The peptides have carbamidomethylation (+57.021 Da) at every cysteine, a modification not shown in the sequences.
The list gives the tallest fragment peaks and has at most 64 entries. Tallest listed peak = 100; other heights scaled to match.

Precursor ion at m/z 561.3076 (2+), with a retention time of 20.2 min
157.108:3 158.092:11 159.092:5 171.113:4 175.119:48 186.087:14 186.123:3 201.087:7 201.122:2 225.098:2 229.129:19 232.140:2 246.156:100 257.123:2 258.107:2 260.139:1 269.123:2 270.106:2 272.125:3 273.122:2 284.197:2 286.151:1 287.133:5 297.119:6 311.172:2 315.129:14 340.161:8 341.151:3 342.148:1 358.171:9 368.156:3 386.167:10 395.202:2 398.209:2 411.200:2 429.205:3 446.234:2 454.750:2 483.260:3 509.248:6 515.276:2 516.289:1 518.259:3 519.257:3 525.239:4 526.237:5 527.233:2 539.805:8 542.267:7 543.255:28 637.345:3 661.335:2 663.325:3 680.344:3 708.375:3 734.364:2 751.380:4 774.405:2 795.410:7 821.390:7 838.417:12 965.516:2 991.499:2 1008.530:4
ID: LGLSAK(carb)NYGR
Match confidence: fairly confident
Modified residues: carbamylation on K6
Theoretical neutral mass: 1120.5989 Da
Observed mass: 1120.601 Da
Residues whose order the peaks leave open: none
Matched peaks: 175.119: y1, 232.140: y2, 395.202: y3, 509.248: y4, 680.344: y5, 751.380: y6, 838.417: y7, 1008.530: y9, 171.113: b2, 284.197: b3, 157.108: y1-H2O, 158.092: y1-NH3, 663.325: y5-NH3, 734.364: y6-NH3, 821.390: y7-NH3, 411.200: y7-NH3^2, 991.499: y9-NH3

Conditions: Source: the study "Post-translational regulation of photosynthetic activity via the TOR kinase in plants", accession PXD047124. The origin of the sample is Nicotiana benthamiana. Recorded for this sample: material: leaf; treatment: biotin labelling; time: 2 h; extract: streptavidin enrichment of biotinylated proteins. Digestion was done with trypsin. The instrument in this experiment was Q Exactive; ions were fragmented by HCD.